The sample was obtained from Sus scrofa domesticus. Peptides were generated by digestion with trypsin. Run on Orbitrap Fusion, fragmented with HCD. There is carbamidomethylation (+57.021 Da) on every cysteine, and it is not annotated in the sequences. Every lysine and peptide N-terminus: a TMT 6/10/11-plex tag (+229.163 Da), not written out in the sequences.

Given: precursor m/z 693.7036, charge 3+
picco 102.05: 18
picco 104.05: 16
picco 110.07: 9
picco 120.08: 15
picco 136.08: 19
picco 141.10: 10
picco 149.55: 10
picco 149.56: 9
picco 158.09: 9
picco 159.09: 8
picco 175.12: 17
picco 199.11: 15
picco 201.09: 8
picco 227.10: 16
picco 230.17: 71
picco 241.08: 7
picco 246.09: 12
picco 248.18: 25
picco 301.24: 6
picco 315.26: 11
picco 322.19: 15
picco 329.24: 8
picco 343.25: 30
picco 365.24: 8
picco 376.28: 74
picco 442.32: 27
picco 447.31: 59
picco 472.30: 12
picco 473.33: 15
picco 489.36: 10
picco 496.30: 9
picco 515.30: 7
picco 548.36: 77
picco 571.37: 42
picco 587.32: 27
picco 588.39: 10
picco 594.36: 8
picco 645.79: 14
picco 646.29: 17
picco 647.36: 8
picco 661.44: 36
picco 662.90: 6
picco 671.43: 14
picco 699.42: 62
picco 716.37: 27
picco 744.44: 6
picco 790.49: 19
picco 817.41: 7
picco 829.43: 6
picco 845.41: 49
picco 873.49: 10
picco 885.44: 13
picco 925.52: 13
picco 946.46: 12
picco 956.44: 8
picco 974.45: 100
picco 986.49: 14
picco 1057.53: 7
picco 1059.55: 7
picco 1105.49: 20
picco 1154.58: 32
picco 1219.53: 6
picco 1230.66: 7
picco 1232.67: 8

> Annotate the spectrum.
102.05 = immonium E | 120.08 = immonium F | 136.08 = immonium Y | 158.09 = y1-NH3 | 175.12 = y1 | 230.17 = cleaved tag | 315.26 = a1 | 322.19 = y2 | 343.25 = b1 | 442.32 = b2 | 571.37 = b3 | 671.43 = a4 | 699.42 = b4 | 885.44 = y7 | 925.52 = b6 | 986.49 = y8 | 1057.53 = y9 | 1154.58 = y10

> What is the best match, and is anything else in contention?
#1 LVEQPEPATGYTLEFR - secure
Likely interfering peptide: LEDEEEMNAELTAK (3+), giving 376.28 = y1 | 447.31 = y2 | 472.30 = b2 | 548.36 = y3 | 587.32 = b3 | 661.44 = y4 | 716.37 = b4 | 790.49 = y5 | 845.41 = b5 | 974.45 = b6 | 1105.49 = b7 | 1219.53 = b8